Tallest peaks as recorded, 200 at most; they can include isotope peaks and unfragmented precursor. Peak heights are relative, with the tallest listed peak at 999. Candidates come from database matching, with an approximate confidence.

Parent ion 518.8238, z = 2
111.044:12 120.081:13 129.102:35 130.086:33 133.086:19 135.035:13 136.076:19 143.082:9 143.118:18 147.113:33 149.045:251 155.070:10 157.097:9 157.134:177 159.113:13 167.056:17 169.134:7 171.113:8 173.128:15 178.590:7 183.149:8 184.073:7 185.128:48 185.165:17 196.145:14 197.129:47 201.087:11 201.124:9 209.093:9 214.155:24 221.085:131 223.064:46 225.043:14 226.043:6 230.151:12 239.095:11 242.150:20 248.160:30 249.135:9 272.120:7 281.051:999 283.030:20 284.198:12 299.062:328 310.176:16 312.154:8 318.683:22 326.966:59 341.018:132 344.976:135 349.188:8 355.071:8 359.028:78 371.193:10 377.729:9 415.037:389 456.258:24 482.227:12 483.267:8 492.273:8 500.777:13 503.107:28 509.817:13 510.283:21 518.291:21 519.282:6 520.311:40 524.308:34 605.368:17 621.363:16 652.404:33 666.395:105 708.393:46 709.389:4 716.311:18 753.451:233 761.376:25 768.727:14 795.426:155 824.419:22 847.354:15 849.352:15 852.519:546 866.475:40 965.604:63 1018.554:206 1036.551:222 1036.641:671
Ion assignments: 147.11 y1; 248.16 y2; 524.31 y4; 652.40 y5; 753.45 y6; 852.52 y7; 965.60 y8; 185.13 b2; 284.20 b3; 129.10 y1-H2O; 130.09 y1-NH3; 230.15 y2-H2O; 157.13 a2; 509.82 p-H2O++; 1036.64 p; 136.08 imm Y
Putative peptide: AIVTKYITK - very high, 99%
Bond coverage: 7 of 8; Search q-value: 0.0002; From protein: RNA-binding protein RO60 (RO60, P10155); Residues the ladder does not order: Y6-I7

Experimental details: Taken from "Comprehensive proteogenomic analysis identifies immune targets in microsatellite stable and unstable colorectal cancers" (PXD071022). organism=Homo sapiens. Conditions of this sample: material: primary tumor tissue (colon); clinical group: gastrointestinal stromal tumor; extract: HLA class I peptides (W6/32 immunoprecipitation). Enzyme field: none; sample not digested. Instrument of acquisition: Orbitrap Ascend.